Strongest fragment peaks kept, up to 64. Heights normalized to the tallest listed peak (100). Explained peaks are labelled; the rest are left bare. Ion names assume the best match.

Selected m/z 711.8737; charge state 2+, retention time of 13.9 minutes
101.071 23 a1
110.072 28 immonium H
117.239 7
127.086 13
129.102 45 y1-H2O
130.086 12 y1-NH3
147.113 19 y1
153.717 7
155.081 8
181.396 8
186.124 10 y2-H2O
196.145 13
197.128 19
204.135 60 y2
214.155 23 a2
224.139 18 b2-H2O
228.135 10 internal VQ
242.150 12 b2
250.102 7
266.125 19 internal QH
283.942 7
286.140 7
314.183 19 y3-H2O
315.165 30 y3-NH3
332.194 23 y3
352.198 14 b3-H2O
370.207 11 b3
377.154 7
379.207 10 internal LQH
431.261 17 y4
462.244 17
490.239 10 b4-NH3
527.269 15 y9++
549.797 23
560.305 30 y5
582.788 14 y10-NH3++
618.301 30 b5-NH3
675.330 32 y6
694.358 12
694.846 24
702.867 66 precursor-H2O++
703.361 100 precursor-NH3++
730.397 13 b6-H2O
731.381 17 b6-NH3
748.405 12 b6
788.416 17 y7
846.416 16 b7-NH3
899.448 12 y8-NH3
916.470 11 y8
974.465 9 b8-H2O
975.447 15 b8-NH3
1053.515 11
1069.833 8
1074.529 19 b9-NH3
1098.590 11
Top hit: QLQHQLN(+0.98)EVQGK
Estimated confidence: 0.99
Modified residues: deamidation on N7 | Elemental formula: C60H99N19O21 | Calculated monoisotopic mass: 1421.7263 Da | Mass error: +4.6 ppm | Matched intensity: 80% | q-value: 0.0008 | Observed mass: 1421.733 Da | Stretches of unproven order: Q1-L2

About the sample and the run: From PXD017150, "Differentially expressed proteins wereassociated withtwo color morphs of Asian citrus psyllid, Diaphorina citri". The origin of the sample is Diaphorina citri. Proteolytic enzyme: trypsin. Data acquired on Q Exactive.